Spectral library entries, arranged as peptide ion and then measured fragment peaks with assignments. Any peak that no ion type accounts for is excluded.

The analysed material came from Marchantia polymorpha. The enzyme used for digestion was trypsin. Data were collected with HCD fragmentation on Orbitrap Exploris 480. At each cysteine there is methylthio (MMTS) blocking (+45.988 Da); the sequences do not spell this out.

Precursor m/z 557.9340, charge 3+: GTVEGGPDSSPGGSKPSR
BEGIN PEAKS
131.081 | 70 (a(2))
141.066 | 59 (b(2)-H2O)
159.076 | 101 (b(2))
173.128 | 47 (int. TV-CO)
175.118 | 55 (y(1))
185.092 | 46 (int. SP)
201.123 | 131 (int. TV)
213.087 | 120 (int. PD)
229.118 | 109 (int. VE)
240.134 | 390 (b(3)-H2O)
258.144 | 61 (b(3))
270.107 | 104 (int. GPD)
282.108 | 55 (int. PDS-H2O)
299.136 | 39 (int. SPGG)
300.118 | 66 (int. PDS)
327.130 | 63 (int. GGPD)
344.690 | 42 (y(7)²⁺)
359.203 | 214 (y(3))
393.216 | 371 (y(8)²⁺)
427.229 | 69 (int. PGGSK)
436.731 | 68 (y(9)²⁺)
480.248 | 147 (y(10)²⁺)
537.760 | 66 (y(11)²⁺)
574.330 | 37 (y(5))
586.287 | 301 (y(12)²⁺)
614.799 | 122 (y(13)²⁺)
631.351 | 47 (y(6))
643.309 | 300 (y(14)²⁺)
688.373 | 136 (y(7))
698.823 | 152 (y(15)-H2O²⁺)
707.827 | 131 (y(15)²⁺)
785.425 | 1000 (y(8))
872.458 | 240 (y(9))
959.490 | 189 (y(10))
1074.518 | 87 (y(11))
END PEAKS
Probability: 99%

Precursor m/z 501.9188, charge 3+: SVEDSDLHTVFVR
BEGIN PEAKS
120.081 | 26 (immonium F)
159.113 | 1000 (a(2))
175.119 | 121 (y(1))
187.107 | 142 (b(2))
201.123 | 34 (int. TV)
227.066 | 38 (int. ED-H2O)
245.076 | 25 (int. ED)
251.150 | 41 (int. LH)
318.093 | 33 (int. DSD)
370.713 | 83 (y(6)-H2O²⁺)
379.718 | 106 (y(6)²⁺)
421.255 | 85 (y(3))
427.255 | 48 (y(7)-H2O²⁺)
436.260 | 45 (y(7)²⁺)
447.136 | 30 (int. EDSD)
520.323 | 88 (y(4))
528.285 | 29 (y(9)-H2O²⁺)
537.289 | 61 (y(9)²⁺)
585.797 | 27 (y(10)-H2O²⁺)
594.802 | 61 (y(10)²⁺)
621.370 | 305 (y(5))
650.319 | 109 (y(11)-H2O²⁺)
659.323 | 90 (y(11)²⁺)
740.420 | 40 (y(6)-H2O)
758.430 | 250 (y(6))
871.513 | 48 (y(7))
986.538 | 29 (y(8))
1073.573 | 33 (y(9))
END PEAKS
Probability: 99%

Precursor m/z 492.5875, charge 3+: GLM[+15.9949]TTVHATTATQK
BEGIN PEAKS
129.102 | 231 (y(1)-H2O)
130.086 | 81 (y(1)-NH3)
143.118 | 1000 (a(2))
147.113 | 167 (y(1))
171.113 | 193 (b(2))
249.089 | 87 (int. M[+15.9949]T)
257.161 | 43 (y(2)-H2O)
258.145 | 89 (y(2)-NH3)
275.171 | 37 (y(2))
376.219 | 59 (y(3))
420.222 | 53 (y(8)-H2O²⁺)
429.225 | 169 (y(8)²⁺)
447.256 | 53 (y(4))
520.282 | 38 (y(10)-H2O²⁺)
529.283 | 64 (y(10)²⁺)
548.302 | 58 (y(5))
570.804 | 38 (y(11)-H2O²⁺)
579.808 | 105 (y(11)²⁺)
621.328 | 48 (y(12)-CH4SO²⁺)
649.353 | 113 (y(6))
653.325 | 92 (y(12)²⁺)
720.388 | 183 (y(7))
857.448 | 146 (y(8))
956.512 | 39 (y(9))
END PEAKS
Probability: 99%

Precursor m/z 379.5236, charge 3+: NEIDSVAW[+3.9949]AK
BEGIN PEAKS
129.102 | 344 (y(1)-H2O)
130.086 | 181 (y(1)-NH3)
147.112 | 307 (y(1))
185.055 | 84 (int. DS-H2O)
200.139 | 90 (y(2)-H2O)
203.066 | 95 (int. DS)
216.098 | 374 (a(2))
218.149 | 669 (y(2))
226.082 | 153 (b(2)-H2O)
229.118 | 91 (int. ID)
244.092 | 806 (b(2))
262.118 | 377 (int. AW[+3.9949])
298.139 | 110 (int. IDS-H2O)
316.149 | 118 (int. IDS)
333.155 | 128 (int. AW[+3.9949]A)
340.149 | 81 (b(3)-NH3)
357.176 | 295 (b(3))
391.196 | 235 (y(3)-NH3)
408.223 | 175 (y(3))
461.250 | 186 (y(4)-H2O)
472.203 | 114 (b(4))
479.260 | 1000 (y(4))
559.235 | 96 (b(5))
END PEAKS
Probability: 90%